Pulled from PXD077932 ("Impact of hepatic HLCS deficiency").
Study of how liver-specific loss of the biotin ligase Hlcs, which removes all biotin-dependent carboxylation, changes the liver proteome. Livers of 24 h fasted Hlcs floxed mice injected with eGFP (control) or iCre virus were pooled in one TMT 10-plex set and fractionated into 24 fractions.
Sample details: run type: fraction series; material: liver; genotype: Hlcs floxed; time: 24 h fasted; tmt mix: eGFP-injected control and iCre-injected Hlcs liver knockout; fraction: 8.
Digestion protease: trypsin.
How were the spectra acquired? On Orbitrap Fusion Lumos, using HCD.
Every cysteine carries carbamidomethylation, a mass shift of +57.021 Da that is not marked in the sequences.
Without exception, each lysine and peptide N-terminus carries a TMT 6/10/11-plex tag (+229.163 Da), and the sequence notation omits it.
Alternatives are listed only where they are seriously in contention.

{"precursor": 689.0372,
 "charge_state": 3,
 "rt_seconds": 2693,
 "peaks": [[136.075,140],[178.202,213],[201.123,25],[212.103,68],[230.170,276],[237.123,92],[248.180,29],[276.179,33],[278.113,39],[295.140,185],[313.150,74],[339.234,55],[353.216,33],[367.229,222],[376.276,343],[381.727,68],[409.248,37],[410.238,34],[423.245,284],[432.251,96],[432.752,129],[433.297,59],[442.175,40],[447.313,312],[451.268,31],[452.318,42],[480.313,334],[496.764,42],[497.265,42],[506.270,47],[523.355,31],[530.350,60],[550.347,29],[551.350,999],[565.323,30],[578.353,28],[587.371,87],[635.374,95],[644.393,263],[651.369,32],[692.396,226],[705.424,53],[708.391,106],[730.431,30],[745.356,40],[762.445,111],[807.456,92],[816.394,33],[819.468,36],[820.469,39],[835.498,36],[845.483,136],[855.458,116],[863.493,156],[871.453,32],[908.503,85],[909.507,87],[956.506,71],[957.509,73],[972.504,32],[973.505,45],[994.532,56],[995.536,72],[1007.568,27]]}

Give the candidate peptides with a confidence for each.
HLAPGGTM(ox)VTYGGMAK, probability 85%; alternatively HLAPGGTMVTYGGM(ox)AK, probability 10%
The doubt is over which residue is modified.

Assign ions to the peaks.
y1	376.276
y2	447.313
y3	578.353
y4	635.374
y5	692.396
y6	855.458
y7	956.506
b1	367.229
b2	480.313
b3	551.350
b3 2+	276.179
b5	705.424
b5 2+	353.216
b6	762.445
b6 2+	381.727
b7	863.493
b7 2+	432.251
b7-H2O	845.483
b7-H2O 2+	423.245
b8-H2O 2+	496.764
a1	339.234
a2	452.318
a3	523.355
a7	835.498
internal-VT	201.123
internal-PGG	212.103
internal-YGG	278.113
internal-PGGT	313.150
immonium Y	136.075
tag ion	230.170
b8-H2O 2+ iso1	497.265
y7 iso1	957.509

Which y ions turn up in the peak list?
y1, y2, y3, y4, y5, y6 and y7.

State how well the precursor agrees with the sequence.
The calculated m/z comes out at 689.0373, for an error of -0.2 ppm.

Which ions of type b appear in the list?
b1, b2, b3, b5, b6 and b7.